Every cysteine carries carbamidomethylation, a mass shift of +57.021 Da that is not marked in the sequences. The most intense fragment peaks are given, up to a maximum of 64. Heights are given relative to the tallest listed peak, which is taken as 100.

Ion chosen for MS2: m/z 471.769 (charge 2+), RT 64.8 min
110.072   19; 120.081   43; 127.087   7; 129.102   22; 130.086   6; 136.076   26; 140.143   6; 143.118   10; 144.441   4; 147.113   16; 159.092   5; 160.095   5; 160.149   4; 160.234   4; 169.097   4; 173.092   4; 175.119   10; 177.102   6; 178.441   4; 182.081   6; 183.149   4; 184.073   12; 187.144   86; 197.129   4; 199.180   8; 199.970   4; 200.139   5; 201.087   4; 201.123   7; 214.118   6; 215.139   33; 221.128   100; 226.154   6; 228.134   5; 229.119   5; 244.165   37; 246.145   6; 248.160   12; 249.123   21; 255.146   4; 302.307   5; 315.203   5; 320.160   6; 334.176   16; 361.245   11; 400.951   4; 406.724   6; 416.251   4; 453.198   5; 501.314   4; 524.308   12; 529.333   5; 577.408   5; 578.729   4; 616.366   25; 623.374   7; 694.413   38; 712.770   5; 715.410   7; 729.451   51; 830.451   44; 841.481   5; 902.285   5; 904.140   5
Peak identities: y_1 +K (147.113), y_2 +T (248.160), y_3 +L (361.245), y_4 +Y (524.308), y_5 +V (623.374), y_6 +A (694.413), y_7 +F (841.481), b_2 +TF (249.123), b_3 +A (320.160), y_1-H2O (129.102), y_1-NH3 (130.086), a_2 (221.128), internal AVY (334.176), immonium F (120.081), immonium Y (136.076)
ID: TFAVYLTK (almost certain, 99%)
Modified residues: none
Molecular formula: C46H71N9O12
Bond coverage: 7 of 7
Organism: Phaffia rhodozyma
Precursor neutral mass: 941.523 Da
Order not fixed by the main ion series: none

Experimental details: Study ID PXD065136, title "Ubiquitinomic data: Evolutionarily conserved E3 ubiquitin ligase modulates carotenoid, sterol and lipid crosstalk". This sample is of Phaffia rhodozyma origin. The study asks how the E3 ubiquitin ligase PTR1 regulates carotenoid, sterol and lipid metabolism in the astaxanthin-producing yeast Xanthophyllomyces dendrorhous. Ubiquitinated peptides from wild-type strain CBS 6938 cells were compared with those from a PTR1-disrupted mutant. Experimental condition: strain: CBS 6938; material: cells; time: 12 h culture; extract: K-ε-GG ubiquitin remnant peptide enrichment. Protein digestion was performed with trypsin. Instrument: Q Exactive HF-X (fragmentation by HCD).